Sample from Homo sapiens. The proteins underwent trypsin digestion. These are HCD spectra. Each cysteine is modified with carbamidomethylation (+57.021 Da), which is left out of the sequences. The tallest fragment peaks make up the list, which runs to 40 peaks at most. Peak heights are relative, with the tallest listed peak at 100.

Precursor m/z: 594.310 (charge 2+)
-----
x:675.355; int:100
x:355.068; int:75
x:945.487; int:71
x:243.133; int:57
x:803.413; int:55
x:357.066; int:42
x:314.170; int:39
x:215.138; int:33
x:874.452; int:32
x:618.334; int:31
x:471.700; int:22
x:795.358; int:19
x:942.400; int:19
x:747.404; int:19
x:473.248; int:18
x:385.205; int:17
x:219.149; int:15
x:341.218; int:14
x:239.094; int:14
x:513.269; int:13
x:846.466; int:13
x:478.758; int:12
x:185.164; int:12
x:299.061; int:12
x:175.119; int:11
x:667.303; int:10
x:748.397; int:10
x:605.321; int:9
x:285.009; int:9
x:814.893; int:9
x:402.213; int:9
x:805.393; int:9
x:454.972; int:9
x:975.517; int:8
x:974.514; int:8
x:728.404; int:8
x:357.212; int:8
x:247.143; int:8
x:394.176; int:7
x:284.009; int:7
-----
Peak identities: {"y1": 175.119, "y5": 618.334, "y6": 675.355, "y7": 803.413, "y7 2+": 402.213, "y8": 874.452, "y9": 945.487, "y9 2+": 473.248, "b2": 243.133, "b3": 314.170, "b4": 385.205, "b5": 513.269, "a2": 215.138, "a4": 357.212}
Candidates, best first:
  LEAAQGPQFAR [0.99]
Modifications: none | Monoisotopic mass: 1186.6095 Da | Intensity explained: 55% | Bond coverage: 6 of 10 | Source protein: Protein NYNRIN (NYNRIN, Q9P2P1) | Location: 1677-1687 | Protein's organism: Homo sapiens | Precursor neutral mass: 1186.605 Da | Stretches of unproven order: L1-E2, P7-A10